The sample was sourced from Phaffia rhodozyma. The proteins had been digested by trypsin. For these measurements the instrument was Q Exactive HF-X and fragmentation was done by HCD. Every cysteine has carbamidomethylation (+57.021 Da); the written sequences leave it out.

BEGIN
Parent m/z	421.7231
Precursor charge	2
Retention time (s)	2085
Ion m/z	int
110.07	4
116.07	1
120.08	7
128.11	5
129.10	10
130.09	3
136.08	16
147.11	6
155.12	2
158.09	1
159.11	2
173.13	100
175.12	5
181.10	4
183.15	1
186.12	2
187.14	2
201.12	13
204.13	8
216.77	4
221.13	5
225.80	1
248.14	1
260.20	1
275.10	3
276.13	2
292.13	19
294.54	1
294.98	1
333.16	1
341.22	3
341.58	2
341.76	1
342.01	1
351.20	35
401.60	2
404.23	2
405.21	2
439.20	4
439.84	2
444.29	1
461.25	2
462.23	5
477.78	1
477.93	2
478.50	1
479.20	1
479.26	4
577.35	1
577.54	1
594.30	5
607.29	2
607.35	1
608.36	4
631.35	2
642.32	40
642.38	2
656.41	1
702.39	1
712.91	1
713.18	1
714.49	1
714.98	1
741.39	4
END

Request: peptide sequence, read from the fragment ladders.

Precursor record: m/z 421.7231 | charge 2+ | neutral mass 841.432 Da.

y series read C-terminus first; origin at water plus a proton (19.018):
y1 147.11: +128.09 = K
y2 204.13: +57.02 = G
y3 351.20: +147.07 = F
y4 479.26: +128.06 = Q
y5 642.32: +163.06 = Y
y6 741.39: +99.07 = V
What is left from the last y ion to MH+: 101.05 = T

The peptide that matches is TVYQFGK, with a calculated mass of 841.433 Da.

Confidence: 99%
Fragment ions:
- a2, 173.13
- y5, 642.32
- y3, 351.20
- int(YQ), 292.13
- imm. Y, 136.08
- b2, 201.12
- y1-H2O, 129.10
- y2, 204.13
- imm. F, 120.08
- y1, 147.11
- y4-NH3, 462.23
- y4, 479.26
- int(YQF), 439.20
- y6, 741.39
- y1-NH3, 130.09
- y4-H2O, 461.25
- y2-H2O, 186.12
- int(QF), 276.13
- int(QFG), 333.16
- int(QF-CO), 248.14